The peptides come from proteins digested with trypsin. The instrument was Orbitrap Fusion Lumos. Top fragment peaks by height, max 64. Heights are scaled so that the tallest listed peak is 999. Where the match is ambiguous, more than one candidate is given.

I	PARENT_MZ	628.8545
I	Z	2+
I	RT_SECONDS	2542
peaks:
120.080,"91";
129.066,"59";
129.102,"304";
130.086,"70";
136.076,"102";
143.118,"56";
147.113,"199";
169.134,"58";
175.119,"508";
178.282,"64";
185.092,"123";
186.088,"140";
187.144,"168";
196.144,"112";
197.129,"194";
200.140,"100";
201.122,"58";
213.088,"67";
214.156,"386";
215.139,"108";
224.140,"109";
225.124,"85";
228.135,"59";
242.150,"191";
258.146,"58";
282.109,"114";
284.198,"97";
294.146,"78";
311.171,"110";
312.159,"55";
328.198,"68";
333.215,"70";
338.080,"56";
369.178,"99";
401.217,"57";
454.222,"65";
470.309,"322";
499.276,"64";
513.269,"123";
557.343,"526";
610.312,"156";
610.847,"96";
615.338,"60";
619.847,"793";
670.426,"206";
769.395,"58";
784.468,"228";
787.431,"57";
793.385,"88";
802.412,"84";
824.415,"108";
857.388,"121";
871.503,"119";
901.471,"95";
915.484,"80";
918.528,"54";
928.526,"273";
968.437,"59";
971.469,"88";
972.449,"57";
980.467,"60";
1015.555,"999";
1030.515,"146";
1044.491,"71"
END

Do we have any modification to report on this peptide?
None to report.

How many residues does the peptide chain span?
It contains 12 residues.

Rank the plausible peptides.
QLSGSNISPVVR (0.99)

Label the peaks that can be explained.
- 169.134: internal-PV-CO
- 175.119: y1
- 185.092: internal-SP
- 197.129: internal-PV
- 200.140: internal-NI-CO
- 201.122: internal-LS
- 214.156: a2
- 224.140: b2-H2O
- 225.124: b2-NH3
- 228.135: internal-NI
- 242.150: b2
- 258.146: internal-LSG
- 311.171: b3-H2O
- 312.159: b3-NH3
- 369.178: b4-NH3
- 470.309: y4
- 499.276: y10-H2O^2+
- 557.343: y5
- 619.847: precursor-H2O^2+
- 670.426: y6
- 784.468: y7
- 871.503: y8
- 928.526: y9
- 1015.555: y10

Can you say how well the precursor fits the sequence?
The expected m/z is 628.8515, making the error +4.8 ppm.

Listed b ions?
b2.